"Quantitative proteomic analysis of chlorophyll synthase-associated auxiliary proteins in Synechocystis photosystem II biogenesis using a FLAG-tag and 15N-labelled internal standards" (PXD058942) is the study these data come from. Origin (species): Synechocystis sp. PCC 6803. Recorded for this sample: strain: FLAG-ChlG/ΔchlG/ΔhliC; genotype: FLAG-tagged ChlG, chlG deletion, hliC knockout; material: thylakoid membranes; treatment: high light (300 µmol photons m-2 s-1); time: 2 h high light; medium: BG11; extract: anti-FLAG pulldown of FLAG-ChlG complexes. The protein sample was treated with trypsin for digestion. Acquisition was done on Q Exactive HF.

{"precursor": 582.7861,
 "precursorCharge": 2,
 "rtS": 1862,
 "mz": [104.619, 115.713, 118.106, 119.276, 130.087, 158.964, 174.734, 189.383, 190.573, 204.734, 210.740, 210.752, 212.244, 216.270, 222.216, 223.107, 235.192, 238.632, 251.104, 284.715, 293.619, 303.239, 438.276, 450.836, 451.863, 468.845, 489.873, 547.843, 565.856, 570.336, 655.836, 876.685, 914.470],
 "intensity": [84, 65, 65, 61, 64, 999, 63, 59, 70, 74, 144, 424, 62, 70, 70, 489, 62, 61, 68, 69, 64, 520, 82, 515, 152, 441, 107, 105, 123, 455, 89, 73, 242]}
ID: SYTDQPQIGR - 60%
Measured neutral mass: 1163.558 Da
Annotated peaks: 223.107 [a2], 251.104 [b2], 570.336 [y5], 914.470 [y8]